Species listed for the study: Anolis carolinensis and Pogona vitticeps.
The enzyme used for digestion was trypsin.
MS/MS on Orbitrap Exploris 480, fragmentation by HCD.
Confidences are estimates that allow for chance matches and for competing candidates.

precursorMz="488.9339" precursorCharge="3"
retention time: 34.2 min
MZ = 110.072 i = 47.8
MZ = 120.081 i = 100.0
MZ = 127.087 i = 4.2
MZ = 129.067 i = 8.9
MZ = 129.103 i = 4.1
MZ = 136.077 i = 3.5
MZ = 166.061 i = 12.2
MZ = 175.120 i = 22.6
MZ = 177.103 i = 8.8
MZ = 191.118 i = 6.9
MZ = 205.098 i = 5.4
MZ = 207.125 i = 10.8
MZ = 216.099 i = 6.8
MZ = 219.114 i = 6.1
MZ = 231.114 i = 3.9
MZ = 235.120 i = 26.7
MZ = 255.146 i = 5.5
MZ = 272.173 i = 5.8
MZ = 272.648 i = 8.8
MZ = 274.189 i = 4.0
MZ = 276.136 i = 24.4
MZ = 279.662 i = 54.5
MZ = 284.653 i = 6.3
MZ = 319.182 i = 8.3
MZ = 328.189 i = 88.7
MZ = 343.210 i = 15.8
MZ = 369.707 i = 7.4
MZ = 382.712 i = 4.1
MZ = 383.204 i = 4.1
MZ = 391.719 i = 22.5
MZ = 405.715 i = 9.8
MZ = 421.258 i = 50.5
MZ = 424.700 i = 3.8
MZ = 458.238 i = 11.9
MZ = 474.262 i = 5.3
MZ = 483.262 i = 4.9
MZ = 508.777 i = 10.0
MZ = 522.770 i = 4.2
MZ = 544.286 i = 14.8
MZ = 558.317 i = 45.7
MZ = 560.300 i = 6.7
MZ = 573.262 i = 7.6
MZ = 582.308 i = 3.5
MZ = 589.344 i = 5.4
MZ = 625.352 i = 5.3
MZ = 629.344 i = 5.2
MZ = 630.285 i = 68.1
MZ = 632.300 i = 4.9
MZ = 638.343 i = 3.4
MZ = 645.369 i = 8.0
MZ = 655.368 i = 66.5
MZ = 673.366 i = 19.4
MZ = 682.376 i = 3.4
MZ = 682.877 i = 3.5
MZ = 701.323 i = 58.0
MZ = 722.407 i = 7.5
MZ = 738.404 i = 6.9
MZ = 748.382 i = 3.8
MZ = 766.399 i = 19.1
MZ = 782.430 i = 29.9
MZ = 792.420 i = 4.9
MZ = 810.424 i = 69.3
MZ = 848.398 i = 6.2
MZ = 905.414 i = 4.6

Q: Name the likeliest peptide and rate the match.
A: TNLRSTHPHFVR (secure, 99%)

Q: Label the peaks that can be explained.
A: 120.081 [imm F], 328.189 [y5++], 810.424 [b7], 655.368 [y5], 279.662 [y4++], 421.258 [y3], 110.072 [imm H], 558.317 [y4], 782.430 [a7], 235.120 [int. HP], 175.120 [y1], 673.366 [b6], 207.125 [int. HP-CO], 405.715 [b7++], 645.369 [a6], 216.099 [b2], 560.300 [y9-NH3++], 625.352 [y10++], 483.262 [precursor-NH3+++], 522.770 [b9++], 274.189 [y2], 682.877 [y11++ isotope], 638.343 [y5-NH3], 682.376 [y11++]

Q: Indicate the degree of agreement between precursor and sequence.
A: Calculated m/z 488.9321 implies an error of +3.6 ppm.